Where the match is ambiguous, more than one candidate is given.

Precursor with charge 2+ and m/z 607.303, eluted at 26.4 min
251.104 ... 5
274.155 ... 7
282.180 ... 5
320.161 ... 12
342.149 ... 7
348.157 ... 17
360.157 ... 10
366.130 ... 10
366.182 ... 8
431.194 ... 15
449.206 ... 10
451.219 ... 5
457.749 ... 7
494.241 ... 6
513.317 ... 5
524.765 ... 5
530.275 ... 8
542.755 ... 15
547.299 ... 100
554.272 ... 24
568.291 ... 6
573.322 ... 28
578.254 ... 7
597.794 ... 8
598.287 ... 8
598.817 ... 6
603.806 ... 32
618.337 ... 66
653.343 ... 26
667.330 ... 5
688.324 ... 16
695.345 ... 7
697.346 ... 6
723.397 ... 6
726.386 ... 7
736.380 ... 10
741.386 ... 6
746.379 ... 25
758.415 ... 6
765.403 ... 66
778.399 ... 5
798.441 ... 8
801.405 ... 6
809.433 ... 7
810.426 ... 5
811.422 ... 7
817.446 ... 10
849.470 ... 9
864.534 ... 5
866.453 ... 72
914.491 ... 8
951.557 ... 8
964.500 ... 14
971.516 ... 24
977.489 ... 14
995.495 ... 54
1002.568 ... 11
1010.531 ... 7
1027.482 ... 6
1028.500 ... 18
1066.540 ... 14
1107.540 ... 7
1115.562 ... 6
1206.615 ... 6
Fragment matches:
| m/z | ion |
|---|---|
| 547.299 | y5 |
| 274.155 | y5(2+) |
| 618.337 | y6 |
| 765.403 | y7 |
| 866.453 | y8 |
| 995.495 | y9 |
| 1066.540 | y10 |
| 348.157 | b3 |
| 449.206 | b4 |
| 530.275 | y5-NH3 |
| 977.489 | y9-H2O |
| 524.765 | y10-H2O(2+) |
| 431.194 | b4-H2O |
| 578.254 | b5-H2O |
| 320.161 | a3 |
| 598.287 | prec-H2O(2+) |
Peptide candidates:
1) FAETFAPAGFR: confident
Calculated monoisotopic mass: 1212.5928 Da; Explained intensity: 49%; Cleavages seen: 6 of 10; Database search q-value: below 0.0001; Source protein: Non-ribosomal peptide synthase (MXAN_4532, Q1D3S3); Location: 317-327; Organism: Myxococcus xanthus

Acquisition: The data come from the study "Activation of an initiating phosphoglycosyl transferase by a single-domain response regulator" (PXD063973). This one is from Myxococcus xanthus DK 1622. The digesting enzyme was trypsin. The instrument in this experiment was Orbitrap Exploris 480; ions were fragmented by HCD.